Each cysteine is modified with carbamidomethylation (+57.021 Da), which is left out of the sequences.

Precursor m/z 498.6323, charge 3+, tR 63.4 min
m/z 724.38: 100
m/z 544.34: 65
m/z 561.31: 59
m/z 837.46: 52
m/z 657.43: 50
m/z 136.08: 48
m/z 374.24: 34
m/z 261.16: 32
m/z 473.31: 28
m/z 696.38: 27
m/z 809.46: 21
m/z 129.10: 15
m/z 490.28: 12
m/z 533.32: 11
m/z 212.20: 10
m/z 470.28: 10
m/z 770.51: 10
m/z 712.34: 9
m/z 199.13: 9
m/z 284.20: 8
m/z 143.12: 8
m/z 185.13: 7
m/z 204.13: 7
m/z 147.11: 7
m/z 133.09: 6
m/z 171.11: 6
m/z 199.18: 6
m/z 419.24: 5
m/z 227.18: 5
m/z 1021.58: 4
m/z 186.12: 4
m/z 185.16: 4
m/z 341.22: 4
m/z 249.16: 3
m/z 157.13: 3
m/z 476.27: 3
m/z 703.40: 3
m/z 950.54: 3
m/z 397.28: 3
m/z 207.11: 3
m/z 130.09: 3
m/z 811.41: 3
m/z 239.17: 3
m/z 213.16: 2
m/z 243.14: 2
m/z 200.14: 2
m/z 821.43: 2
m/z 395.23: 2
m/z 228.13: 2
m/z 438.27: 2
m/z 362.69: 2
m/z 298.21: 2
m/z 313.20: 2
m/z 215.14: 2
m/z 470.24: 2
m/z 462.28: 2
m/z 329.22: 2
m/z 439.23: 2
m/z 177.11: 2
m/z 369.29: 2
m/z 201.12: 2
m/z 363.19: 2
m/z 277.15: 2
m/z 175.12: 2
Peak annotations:
147.11: y1+ +K
204.13: y2+ +G
261.16: y3+ +G
374.24: y4+ +L
473.31: y5+ +V
544.34: y6+ +A
657.43: y7+ +L
329.22: y7++
770.51: y8+ +L
419.24: b3+ +RYV
490.28: b4+ +A
561.31: b5+ +A
724.38: b6+ +Y
362.69: b6++
837.46: b7+ +L
950.54: b8+ +L
1021.58: b9+ +A
129.10: y1-H2O+
130.09: y1-NH3+
186.12: y2-H2O+
243.14: y3-H2O+
462.28: a4+
533.32: a5+
696.38: a6+
809.46: a7+
143.12: internal VA-CO
157.13: internal LA-CO
171.11: internal VA
185.13: internal LA
185.16: internal VL-CO
199.18: internal LL-CO
213.16: internal VL
227.18: internal LL
228.13: internal LGG
249.16: internal YL-CO
277.15: internal YL
284.20: internal LAV
298.21: internal LLA
341.22: internal AVLG
397.28: internal LLAV
136.08: imm. Y
Proposed sequence: RYVAAYLLAVLGGK, 99%
Calculated mass: 1492.8766 Da; Intensity explained: 89%; Backbone bonds with an ion: 11 of 13; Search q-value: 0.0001; Order not fixed by the main ion series: R1-V3

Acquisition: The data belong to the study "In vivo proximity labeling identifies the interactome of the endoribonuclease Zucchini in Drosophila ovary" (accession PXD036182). The specimen is from Drosophila melanogaster. Enzymatic digestion was performed using trypsin. Acquisition: HCD on Orbitrap Eclipse.